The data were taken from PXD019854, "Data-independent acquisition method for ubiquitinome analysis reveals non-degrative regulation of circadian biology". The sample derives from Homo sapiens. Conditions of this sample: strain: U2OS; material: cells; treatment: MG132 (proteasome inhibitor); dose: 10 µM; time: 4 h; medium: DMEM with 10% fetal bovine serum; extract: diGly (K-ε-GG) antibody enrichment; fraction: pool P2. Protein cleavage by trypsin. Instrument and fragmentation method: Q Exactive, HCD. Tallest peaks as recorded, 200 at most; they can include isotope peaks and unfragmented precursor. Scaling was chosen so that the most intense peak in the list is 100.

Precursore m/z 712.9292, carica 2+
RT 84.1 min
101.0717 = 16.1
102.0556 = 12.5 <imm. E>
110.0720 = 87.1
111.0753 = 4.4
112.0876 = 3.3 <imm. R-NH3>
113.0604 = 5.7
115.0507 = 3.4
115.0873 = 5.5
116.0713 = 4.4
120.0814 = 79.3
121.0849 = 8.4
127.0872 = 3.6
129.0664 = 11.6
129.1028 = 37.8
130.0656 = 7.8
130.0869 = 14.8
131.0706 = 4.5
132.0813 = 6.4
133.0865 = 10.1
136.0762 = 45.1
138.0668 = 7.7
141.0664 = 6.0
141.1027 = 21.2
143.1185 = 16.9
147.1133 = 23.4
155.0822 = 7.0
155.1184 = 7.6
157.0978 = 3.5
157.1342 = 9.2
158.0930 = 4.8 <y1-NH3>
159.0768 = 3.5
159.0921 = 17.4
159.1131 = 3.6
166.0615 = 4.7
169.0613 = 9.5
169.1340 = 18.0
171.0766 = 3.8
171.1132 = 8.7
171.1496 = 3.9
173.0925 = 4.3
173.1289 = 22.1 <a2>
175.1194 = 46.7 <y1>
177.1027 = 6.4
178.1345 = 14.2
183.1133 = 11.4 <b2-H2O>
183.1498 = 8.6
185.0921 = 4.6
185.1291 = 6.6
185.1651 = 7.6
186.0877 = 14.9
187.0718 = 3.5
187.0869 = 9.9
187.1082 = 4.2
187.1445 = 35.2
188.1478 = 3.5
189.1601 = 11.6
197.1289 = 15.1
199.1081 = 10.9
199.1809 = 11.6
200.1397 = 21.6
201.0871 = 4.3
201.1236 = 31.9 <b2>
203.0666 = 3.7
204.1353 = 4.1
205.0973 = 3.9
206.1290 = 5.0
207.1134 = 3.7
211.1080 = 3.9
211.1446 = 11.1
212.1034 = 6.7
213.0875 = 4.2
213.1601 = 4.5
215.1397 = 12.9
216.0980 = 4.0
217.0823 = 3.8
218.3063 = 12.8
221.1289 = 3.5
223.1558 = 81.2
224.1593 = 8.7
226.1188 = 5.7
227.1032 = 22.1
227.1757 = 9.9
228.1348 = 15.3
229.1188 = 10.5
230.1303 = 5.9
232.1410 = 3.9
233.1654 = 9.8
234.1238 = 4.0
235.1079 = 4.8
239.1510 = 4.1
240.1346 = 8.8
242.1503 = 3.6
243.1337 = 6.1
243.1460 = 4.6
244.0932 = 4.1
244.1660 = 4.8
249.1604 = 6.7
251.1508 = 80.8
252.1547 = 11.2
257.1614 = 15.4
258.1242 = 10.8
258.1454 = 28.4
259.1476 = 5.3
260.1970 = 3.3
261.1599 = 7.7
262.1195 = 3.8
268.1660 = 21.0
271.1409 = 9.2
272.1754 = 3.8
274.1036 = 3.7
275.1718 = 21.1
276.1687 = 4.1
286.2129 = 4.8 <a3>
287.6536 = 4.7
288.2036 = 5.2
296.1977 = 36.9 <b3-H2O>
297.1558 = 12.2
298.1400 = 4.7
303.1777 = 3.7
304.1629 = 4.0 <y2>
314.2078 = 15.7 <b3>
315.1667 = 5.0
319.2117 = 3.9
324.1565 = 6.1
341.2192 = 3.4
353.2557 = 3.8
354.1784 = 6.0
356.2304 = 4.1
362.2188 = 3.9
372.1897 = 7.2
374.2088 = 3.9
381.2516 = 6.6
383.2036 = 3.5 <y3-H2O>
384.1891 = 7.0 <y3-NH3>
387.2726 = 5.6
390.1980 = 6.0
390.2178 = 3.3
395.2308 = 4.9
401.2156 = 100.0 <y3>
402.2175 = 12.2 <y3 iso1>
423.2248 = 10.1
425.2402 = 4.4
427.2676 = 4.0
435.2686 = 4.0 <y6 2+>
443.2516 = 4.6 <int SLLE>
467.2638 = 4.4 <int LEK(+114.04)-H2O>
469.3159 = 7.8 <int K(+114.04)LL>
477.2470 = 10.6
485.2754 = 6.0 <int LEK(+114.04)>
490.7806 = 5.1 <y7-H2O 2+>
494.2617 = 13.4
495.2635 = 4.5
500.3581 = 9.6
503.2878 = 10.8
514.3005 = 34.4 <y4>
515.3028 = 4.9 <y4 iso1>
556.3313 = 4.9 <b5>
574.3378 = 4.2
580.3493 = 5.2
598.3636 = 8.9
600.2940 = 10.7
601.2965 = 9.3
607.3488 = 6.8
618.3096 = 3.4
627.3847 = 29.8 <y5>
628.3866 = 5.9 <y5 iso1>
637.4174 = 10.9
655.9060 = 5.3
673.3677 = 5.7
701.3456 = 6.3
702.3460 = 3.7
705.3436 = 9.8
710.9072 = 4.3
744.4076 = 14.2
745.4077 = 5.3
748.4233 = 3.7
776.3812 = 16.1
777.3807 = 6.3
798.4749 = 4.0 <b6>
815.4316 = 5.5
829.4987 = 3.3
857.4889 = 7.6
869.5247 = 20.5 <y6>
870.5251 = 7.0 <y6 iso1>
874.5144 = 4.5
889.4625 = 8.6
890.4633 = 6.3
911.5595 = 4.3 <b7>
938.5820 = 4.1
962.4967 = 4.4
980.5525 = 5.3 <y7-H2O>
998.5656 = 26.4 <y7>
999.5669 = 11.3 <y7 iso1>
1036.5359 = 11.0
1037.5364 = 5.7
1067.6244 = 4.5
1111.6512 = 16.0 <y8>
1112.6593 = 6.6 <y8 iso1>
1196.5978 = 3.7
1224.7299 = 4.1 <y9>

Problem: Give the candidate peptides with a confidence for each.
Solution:
- LSLLEK(+114.04)LLPER (0.99)